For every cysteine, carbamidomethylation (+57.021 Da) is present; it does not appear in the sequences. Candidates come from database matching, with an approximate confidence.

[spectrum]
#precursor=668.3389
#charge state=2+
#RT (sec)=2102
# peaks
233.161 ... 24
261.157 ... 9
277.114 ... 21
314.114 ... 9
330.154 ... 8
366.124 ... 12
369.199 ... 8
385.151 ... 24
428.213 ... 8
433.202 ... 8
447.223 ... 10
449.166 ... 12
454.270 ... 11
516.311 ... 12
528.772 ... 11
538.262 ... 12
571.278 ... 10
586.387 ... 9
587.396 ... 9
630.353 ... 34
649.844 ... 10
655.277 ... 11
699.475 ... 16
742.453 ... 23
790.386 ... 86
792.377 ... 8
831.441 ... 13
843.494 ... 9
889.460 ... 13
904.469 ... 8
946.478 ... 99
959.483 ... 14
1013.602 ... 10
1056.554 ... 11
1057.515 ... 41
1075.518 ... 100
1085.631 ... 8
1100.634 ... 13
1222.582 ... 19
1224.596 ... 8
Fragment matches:
233.16 a2
261.16 b2
447.22 b4
516.31 y4
538.26 y9 2+
630.35 y5
790.39 y6
889.46 y7
946.48 y8
1057.52 y9-H2O
1075.52 y9
1222.58 y10
Possible sequences:
#1 LFEGVCNLLDR	99%
Chemical formula: C58H94N16O18S
Share of listed intensity explained: 59%
Bonds covered: 7 of 10
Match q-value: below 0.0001
From protein: Neurobeachin-like protein 2 (Nbeal2, Q6ZQA0)
Protein positions: 1545-1555
Species: Mus musculus
Residues the ladder does not order: L8-R11
Probably co-isolated: AYSDQAIVNLLK (2+, m/z 667.87): y5 586.39, y6 699.48, y9 1013.60, y10 1100.63

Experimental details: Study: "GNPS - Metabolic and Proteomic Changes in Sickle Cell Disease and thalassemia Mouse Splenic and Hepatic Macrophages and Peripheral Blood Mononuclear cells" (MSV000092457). Species: Mus musculus. Sample conditions: material: spleen macrophages; health: beta-thalassemia; genotype: Hbbth3/+ (heterozygous beta1/beta2 globin deletion). The peptides result from digestion with trypsin. Which instrument? timsTOF Pro 2.